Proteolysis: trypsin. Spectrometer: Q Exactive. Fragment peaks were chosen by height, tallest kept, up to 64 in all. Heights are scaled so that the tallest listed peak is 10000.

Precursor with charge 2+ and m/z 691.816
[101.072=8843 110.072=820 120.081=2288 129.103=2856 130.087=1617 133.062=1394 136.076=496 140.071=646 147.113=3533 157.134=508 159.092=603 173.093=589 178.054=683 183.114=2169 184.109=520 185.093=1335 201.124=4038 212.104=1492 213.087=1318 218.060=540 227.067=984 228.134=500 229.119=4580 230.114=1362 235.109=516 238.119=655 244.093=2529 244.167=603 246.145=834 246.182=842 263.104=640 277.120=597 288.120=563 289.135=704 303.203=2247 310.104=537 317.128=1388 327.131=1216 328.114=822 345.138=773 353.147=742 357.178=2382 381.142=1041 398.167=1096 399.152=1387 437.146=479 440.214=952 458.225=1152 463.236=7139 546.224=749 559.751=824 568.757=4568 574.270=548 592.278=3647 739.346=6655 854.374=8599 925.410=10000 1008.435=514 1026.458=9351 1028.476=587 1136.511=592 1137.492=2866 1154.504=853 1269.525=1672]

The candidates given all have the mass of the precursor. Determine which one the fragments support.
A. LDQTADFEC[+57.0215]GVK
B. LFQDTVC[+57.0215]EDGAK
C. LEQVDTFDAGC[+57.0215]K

Pick A, LDQTADFEC[+57.0215]GVK.

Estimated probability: 0.99
Peak labels: 147.113 [y1 +K]; 246.182 [y2 +V]; 303.203 [y3 +G]; 463.236 [y4 +C[+57.0215]]; 592.278 [y5 +E]; 739.346 [y6 +F]; 854.374 [y7 +D]; 925.410 [y8 +A]; 1026.458 [y9 +T]; 229.119 [b2 +LD]; 357.178 [b3 +Q]; 458.225 [b4 +T]; 129.103 [y1-H2O]; 130.087 [y1-NH3]; 574.270 [y5-H2O]; 1136.511 [y10-H2O]; 1137.492 [y10-NH3]; 568.757 [y10-H2O²⁺]; 440.214 [b4-H2O]; 201.124 [a2]; 173.093 [int(TA)]; 212.104 [int(QT-H2O)]; 218.060 [int(C[+57.0215]G)]; 230.114 [int(QT)]; 235.109 [int(DF-CO)]; 244.093 [int(DQ)]; 263.104 [int(DF)]; 277.120 [int(FE)]; 288.120 [int(TAD)]; 317.128 [int(C[+57.0215]GV)]; 327.131 [int(DQT-H2O)]; 345.138 [int(DQT)]; 101.072 [Q immonium]; 120.081 [F immonium]